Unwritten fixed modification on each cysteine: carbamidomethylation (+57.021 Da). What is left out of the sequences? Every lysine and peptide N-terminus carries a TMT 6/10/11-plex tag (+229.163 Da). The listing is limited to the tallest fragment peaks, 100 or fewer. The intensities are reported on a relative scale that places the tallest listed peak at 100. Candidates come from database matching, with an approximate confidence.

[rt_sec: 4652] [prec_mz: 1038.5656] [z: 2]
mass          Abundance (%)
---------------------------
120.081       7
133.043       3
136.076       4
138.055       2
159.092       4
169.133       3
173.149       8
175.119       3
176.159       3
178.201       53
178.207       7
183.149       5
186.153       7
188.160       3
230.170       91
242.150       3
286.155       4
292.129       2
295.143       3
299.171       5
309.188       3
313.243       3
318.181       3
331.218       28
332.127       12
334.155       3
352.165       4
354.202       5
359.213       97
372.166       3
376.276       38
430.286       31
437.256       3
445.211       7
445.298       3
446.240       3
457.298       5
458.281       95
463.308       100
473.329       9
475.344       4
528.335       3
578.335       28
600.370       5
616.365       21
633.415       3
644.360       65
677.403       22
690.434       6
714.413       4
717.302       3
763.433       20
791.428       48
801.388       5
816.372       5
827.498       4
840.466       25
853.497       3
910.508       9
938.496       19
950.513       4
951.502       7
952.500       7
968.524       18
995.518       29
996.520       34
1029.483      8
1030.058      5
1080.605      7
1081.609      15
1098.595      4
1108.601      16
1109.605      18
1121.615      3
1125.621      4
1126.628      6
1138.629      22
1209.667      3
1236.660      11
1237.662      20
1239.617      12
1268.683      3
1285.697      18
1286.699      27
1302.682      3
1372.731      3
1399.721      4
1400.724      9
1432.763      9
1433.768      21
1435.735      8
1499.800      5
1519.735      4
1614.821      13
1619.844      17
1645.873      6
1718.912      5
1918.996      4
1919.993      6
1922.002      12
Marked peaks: 120.081 -> Imm-F | 136.076 -> Imm-Y | 159.092 -> Imm-W | 230.170 -> whole tag | 242.150 -> LQ internal | 286.155 -> VW internal | 292.129 -> QY internal | 295.143 -> FF internal | 299.171 -> GLQ internal | 318.181 -> FGL internal | 331.218 -> a1 | 334.155 -> WF internal | 352.165 -> FFG internal | 359.213 -> b1 | 376.276 -> y1 | 430.286 -> a2 | 445.298 -> y2-18 | 446.240 -> FGLQ internal | 458.281 -> b2 | 463.308 -> y2 | 578.335 -> y3 | 616.365 -> a3 | 644.360 -> b3 | 677.403 -> y4 | 763.433 -> a4 | 791.428 -> b4 | 840.466 -> y5 | 910.508 -> a5 | 938.496 -> b5 | 950.513 -> y6-18 | 951.502 -> y6-17 | 952.500 -> y6-17 iso1 | 968.524 -> y6 | 995.518 -> b6 | 996.520 -> b6 iso1 | 1030.058 -> precursor-17^2+ | 1080.605 -> a7 | 1081.609 -> y7 | 1108.601 -> b7 | 1109.605 -> b7 iso1 | 1138.629 -> y8 | 1236.660 -> b8 | 1268.683 -> y9-17 | 1285.697 -> y9 | 1286.699 -> y9 iso1 | 1399.721 -> b9 | 1432.763 -> y10
Matches:
1. EVWFFGLQYVDSK (confidence 99%)
Modifications: only the fixed ones; Formula: C95[13C]8H148N18[15N]2O25; Theoretical neutral mass: 2075.1134 Da; Mass error: +1.6 ppm; Explained intensity: 74%; Backbone bonds with an ion: 12 of 12; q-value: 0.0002; Organism: Mus musculus; Order not shown by the fragments: none

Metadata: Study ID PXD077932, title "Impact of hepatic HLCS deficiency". The sample originates from Mus musculus. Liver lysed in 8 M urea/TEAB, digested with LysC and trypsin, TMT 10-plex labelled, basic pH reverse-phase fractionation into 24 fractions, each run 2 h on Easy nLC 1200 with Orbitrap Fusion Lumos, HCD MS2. Conditions of this sample: run type: fraction series; material: liver; genotype: Hlcs floxed; time: 24 h fasted; tmt mix: eGFP-injected control and iCre-injected Hlcs liver knockout; fraction: 12. The protease used was trypsin. Fragmentation: HCD; instrument: Orbitrap Fusion Lumos.